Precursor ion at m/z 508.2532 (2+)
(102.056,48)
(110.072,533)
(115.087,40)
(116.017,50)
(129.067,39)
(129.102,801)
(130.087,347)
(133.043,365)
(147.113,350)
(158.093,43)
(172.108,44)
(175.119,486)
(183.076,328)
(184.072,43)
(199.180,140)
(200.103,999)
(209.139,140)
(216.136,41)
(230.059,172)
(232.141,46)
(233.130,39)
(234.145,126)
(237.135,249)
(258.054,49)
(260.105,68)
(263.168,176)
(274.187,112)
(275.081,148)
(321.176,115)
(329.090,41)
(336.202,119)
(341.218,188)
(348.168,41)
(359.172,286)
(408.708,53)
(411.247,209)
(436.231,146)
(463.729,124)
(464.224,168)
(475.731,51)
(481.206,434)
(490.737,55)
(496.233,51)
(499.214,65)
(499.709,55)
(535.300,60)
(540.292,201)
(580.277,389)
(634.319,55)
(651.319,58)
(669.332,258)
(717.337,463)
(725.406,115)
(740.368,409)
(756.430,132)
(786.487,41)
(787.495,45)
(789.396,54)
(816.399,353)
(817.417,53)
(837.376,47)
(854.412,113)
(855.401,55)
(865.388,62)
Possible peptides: {"AQVHVC[Carbamidomethyl]SSK": "confident"}
Modifications: carbamidomethylation on C6; Formula: C41H70N14O14S; Theoretical neutral mass: 1014.4917 Da; Error: +0.2 ppm; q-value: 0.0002; Source protein: Cytosolic phospholipase A2 zeta (PLA2G4F, Q68DD2); Location: 422-430
Marked peaks:
ion	m/z
imm H	110.072
y1-H2O	129.102
y1-NH3	130.087
imm C(cam)	133.043
y1	147.113
a2	172.108
b2-NH3	183.076
b2	200.103
int(VH-CO)	209.139
y2-H2O	216.136
y2	234.145
int(VH)	237.135
int(VC[Carbamidomethyl])	260.105
y3	321.176
int(VHV)	336.202
b6^2+	348.168
y6^2+	359.172
y7^2+	408.708
b4	436.231
y8-H2O^2+	463.729
y8-NH3^2+	464.224
y4	481.206
int(VHVC[Carbamidomethyl])	496.233
b5	535.300
y5	580.277
y6	717.337
y7	816.399

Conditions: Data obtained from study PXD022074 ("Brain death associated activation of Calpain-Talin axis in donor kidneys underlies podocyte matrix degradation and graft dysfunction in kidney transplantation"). The biological source of the sample is Homo sapiens. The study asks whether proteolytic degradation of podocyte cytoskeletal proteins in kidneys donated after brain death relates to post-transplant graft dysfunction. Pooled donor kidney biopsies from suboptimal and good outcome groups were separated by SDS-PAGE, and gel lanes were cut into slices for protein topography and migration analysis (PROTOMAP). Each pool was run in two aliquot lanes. Sample conditions: run type: fraction series; material: kidney cortex biopsy, pooled; fraction: gel slice 08. Digestion enzyme: trypsin. Measurements were performed with Q Exactive HF as the instrument.